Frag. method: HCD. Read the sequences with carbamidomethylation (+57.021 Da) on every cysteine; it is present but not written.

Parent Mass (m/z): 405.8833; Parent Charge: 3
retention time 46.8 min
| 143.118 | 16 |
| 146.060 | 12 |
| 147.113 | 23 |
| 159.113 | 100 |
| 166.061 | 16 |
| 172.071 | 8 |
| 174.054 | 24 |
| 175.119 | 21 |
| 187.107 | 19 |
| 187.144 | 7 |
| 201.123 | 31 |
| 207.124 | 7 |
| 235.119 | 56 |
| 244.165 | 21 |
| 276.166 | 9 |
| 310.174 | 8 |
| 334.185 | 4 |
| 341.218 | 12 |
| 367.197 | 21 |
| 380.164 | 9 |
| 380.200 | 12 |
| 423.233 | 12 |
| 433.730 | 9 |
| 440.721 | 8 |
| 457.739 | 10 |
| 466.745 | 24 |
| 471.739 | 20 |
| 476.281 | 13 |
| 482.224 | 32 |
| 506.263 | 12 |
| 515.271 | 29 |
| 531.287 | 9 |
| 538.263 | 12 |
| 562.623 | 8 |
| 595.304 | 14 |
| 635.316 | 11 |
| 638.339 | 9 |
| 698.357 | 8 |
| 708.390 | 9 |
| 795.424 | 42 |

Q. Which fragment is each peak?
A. 147.113 [y1+], 310.174 [y2+], 367.197 [y3+], 482.224 [y4+], 595.304 [y5+], 708.390 [y6+], 795.424 [y7+], 466.745 [y8++], 515.271 [y9++], 187.107 [b2+], 457.739 [y8-H2O++], 506.263 [y9-H2O++], 159.113 [a2+], 201.123 [internal-SI], 207.124 [internal-PH-CO], 235.119 [internal-PH], 334.185 [internal-VPH]

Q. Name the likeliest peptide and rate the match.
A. SVPHSIIN[+0.9840]GYK
Confidence: very strong, 99%

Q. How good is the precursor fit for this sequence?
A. Calc. m/z 405.8838, error -1.2 ppm.

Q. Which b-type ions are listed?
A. b2.

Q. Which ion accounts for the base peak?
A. The peak at m/z 159.113 is the ion a2+, which here means the first 2 residues (SV), charge 1+, minus CO.

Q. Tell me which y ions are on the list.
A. y1, y2, y3, y4, y5, y6, y7, y8 and y9.